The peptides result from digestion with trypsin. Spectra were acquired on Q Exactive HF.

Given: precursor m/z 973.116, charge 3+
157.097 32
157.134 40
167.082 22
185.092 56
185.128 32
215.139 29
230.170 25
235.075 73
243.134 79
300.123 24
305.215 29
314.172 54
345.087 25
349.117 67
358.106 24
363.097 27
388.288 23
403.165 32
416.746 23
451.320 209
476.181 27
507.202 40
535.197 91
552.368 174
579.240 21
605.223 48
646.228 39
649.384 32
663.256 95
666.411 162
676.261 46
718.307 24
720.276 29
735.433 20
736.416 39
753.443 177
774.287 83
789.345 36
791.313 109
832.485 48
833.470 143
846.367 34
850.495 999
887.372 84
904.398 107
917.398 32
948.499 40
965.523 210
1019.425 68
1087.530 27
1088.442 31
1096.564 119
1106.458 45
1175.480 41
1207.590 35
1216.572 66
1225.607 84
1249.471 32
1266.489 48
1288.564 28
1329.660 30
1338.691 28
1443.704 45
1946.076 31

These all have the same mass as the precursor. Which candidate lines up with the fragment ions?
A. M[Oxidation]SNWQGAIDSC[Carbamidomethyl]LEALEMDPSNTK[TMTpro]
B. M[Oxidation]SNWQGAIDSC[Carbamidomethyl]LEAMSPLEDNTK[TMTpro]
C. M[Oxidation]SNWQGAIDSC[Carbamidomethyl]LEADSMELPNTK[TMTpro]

Selected: A, M[Oxidation]SNWQGAIDSC[Carbamidomethyl]LEALEMDPSNTK[TMTpro]. b and y ions matched: 19 for A, 14 for B and 14 for C.

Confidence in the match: 0.99
Peak identities:
  451.320 y1
  552.368 y2
  666.411 y3
  753.443 y4
  850.495 y5
  965.523 y6
  1096.564 y7
  1225.607 y8
  1338.691 y9
  235.075 b2
  349.117 b3
  535.197 b4
  663.256 b5
  720.276 b6
  791.313 b7
  904.398 b8
  1019.425 b9
  1106.458 b10
  1266.489 b11
  649.384 y3-NH3
  735.433 y4-H2O
  736.416 y4-NH3
  832.485 y5-H2O
  833.470 y5-NH3
  416.746 y5-H2O^2
  948.499 y6-NH3
  1207.590 y8-H2O
  646.228 b5-NH3
  774.287 b7-NH3
  887.372 b8-NH3
  1088.442 b10-H2O
  1249.471 b11-NH3
  507.202 a4
  157.097 PS-CO internal
  157.134 AI-CO internal
  167.082 PS-H2O internal
  185.092 PS internal
  185.128 AI internal
  215.139 LE-CO internal
  243.134 LE internal
  314.172 LEA internal
  345.087 DSC[Carbamidomethyl]-H2O internal
  363.097 DSC[Carbamidomethyl] internal
  403.165 C[Carbamidomethyl]LE internal
  476.181 IDSC[Carbamidomethyl] internal
  305.215 tag ion